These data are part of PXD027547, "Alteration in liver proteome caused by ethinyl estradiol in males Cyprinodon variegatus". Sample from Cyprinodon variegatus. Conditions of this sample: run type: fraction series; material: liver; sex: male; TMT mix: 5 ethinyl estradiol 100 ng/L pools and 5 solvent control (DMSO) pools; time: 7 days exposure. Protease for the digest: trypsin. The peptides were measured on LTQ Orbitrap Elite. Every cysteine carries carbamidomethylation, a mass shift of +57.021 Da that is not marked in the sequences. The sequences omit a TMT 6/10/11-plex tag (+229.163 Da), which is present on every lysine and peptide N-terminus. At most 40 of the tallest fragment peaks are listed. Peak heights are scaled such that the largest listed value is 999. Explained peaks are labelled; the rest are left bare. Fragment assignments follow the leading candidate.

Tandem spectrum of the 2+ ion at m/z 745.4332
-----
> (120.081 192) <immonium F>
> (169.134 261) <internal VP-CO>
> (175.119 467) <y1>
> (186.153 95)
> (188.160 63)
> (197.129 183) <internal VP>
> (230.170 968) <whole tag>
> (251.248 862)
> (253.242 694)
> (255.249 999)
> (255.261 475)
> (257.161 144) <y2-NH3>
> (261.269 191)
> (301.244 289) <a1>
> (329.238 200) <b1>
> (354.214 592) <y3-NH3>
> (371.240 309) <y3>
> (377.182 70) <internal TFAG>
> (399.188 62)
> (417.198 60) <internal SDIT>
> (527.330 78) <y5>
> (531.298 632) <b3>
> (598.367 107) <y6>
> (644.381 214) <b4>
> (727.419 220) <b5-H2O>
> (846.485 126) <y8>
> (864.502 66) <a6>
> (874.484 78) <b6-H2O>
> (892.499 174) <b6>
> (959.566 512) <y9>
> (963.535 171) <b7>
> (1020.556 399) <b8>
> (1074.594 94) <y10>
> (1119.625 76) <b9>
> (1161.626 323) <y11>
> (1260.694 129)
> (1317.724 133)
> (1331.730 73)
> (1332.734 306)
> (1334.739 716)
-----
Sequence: VSDITFAGVPVR
Estimated confidence: 99%
Mods: only the fixed ones
Elemental formula: C65[13C]4H113N16[15N]O19
Precursor mass error: +1.0 ppm
Protein: Neutral cholesterol ester hydrolase 1 (A0A3Q2DBA8)
Location: 92-103
Species: Cyprinodon variegatus